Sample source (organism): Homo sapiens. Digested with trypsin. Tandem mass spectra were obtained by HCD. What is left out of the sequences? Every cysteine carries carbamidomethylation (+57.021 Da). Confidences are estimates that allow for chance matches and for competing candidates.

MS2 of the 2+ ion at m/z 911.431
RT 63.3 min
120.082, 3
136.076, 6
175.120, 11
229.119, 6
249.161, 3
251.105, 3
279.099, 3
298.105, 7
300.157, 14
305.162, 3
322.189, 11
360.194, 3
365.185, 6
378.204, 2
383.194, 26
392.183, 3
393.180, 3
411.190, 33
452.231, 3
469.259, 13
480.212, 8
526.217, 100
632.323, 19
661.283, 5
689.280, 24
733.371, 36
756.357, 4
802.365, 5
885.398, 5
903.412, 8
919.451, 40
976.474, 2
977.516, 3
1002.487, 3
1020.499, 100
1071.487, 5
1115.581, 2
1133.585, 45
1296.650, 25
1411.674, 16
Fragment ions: 120.082 is immonium F | 136.076 is immonium Y | 175.120 is y1 | 229.119 is int(LD) | 251.105 is int(DY-CO) | 279.099 is int(DY) | 298.105 is b3 | 300.157 is int(DAL) | 305.162 is y2-NH3 | 322.189 is y2 | 360.194 is int(YIT-H2O) | 378.204 is int(YIT) | 383.194 is a4 | 392.183 is int(LDY) | 393.180 is b4-H2O | 411.190 is b4 | 452.231 is y3-NH3 | 469.259 is y3 | 526.217 is b5 | 632.323 is y4 | 661.283 is a6 | 689.280 is b6 | 733.371 is y5 | 802.365 is b7 | 885.398 is b8-H2O | 903.412 is b8 | 919.451 is y6 | 1002.487 is y7-H2O | 1020.499 is y7 | 1071.487 is b9-H2O | 1115.581 is y8-H2O | 1133.585 is y8 | 1296.650 is y9 | 1411.674 is y10
Peptide: (pyro)-QDALDYITWTYFFR, firm
Modified residues: cyclisation to pyroglutamate on the N-terminus | Molecular formula: C89H116N18O24 | Monoisotopic mass: 1820.8410 Da | Explained intensity: 96% | Bond coverage: 11 of 13 | Organism: Homo sapiens | Order not fixed by the main ion series: Q1-A3